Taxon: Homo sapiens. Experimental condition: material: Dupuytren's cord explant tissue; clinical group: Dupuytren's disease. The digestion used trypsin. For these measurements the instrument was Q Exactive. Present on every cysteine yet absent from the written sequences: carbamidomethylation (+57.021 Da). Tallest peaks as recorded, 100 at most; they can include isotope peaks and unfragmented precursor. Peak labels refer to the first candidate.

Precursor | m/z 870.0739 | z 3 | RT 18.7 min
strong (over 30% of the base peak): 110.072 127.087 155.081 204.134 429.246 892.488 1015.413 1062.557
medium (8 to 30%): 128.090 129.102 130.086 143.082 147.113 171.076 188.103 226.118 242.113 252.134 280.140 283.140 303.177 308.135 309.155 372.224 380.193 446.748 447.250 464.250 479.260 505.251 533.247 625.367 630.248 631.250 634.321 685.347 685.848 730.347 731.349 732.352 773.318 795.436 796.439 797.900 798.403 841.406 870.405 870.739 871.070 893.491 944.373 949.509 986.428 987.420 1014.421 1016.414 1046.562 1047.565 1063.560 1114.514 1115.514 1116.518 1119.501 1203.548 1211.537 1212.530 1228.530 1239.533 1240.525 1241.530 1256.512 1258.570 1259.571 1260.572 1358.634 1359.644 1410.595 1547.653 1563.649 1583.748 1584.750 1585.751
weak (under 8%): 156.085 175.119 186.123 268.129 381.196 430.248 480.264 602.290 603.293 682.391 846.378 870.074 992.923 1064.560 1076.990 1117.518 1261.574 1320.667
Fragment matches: H immonium at 110.072; y1-H2O+ at 129.102; y1-NH3+ at 130.086; y1+ at 147.113; y2-H2O+ at 186.123; y2+ at 204.134; int. GAP at 226.118; int. P[+15.9949]GA at 242.113; int. P[+15.9949]GP at 268.129; int. GAPG at 283.140; int. P[+15.9949]GH at 308.135; y4+ at 372.224; y5+ at 429.246; y5+ 13C at 430.248; y10++ at 446.748; y10++ 13C at 447.250; int. PP[+15.9949]GPV at 464.250; int. PVGPAG at 479.260; int. PVGPAG 13C at 480.264; int. PGAP[+15.9949]GH at 533.247; y7+ at 625.367; y8+ at 682.391; y15++ at 685.347; y15++ 13C at 685.848; b8+ at 773.318; y9+ at 795.436; y9+ 13C at 796.439; y18++ at 797.900; y18++ 13C at 798.403; precursor+++ at 870.074; precursor+++ 13C at 870.405; precursor+++ 13C2 at 870.739; precursor+++ 13C3 at 871.070; y10+ at 892.488; y10+ 13C at 893.491; y11+ at 949.509; a11+ at 986.428; b11+ at 1014.421; y12+ at 1062.557; y12+ 13C at 1063.560; y12+ 13C2 at 1064.560; a14+ at 1211.537; a14+ 13C at 1212.530; b14+ at 1239.533
Top hit: GDRGENGSP[+15.9949]GAPGAP[+15.9949]GHP[+15.9949]GPP[+15.9949]GPVGPAGK (prob. 75%)